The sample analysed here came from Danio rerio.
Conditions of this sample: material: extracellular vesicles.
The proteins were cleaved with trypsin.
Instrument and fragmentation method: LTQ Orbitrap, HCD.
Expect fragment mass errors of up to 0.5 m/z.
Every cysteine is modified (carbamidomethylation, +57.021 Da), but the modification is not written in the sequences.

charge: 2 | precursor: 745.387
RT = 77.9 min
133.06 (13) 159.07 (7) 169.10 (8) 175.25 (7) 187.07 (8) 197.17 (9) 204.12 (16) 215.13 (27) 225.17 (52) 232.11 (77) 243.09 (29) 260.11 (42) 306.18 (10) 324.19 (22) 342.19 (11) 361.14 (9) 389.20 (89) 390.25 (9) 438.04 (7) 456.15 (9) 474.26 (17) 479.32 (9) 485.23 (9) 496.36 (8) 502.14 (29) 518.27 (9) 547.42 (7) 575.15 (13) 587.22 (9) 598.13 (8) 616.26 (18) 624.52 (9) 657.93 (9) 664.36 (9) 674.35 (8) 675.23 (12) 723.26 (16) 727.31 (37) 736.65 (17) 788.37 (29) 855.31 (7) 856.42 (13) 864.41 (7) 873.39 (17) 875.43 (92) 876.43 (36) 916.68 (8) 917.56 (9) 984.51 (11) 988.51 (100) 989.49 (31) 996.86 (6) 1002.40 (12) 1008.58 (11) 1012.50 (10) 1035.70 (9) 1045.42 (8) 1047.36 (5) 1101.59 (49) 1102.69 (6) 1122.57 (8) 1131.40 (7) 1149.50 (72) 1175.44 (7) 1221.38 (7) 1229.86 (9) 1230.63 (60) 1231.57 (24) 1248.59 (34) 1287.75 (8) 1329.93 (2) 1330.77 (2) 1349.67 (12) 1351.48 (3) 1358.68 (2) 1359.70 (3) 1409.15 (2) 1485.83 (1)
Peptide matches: {"CVEILSGNVETLR": 0.99}
Chemical formula: C62H108N18O22S
Share of listed intensity explained: 57%
Backbone bonds with an ion: 9 of 12
Species: Danio rerio
Neutral mass: 1488.759 Da
Peaks accounted for:
- y1, 175.25
- y3, 389.20
- y4, 518.27
- y7, 788.37
- y8, 875.43
- y9, 988.51
- y10, 1101.59
- y11, 1230.63
- y11^2+, 616.26
- b2, 260.11
- b4, 502.14
- b8, 873.39
- b8-H2O, 855.31
- b8-NH3, 856.42
- a1, 133.06
- a2, 232.11
- a3, 361.14
- a4, 474.26
- a5, 587.22
- a6, 674.35
- a12, 1287.75
- parent-H2O^2+, 736.65
- y3 isotope, 390.25
- y8 isotope, 876.43
- y9 isotope, 989.49
- y10 isotope, 1102.69
- y11 isotope, 1231.57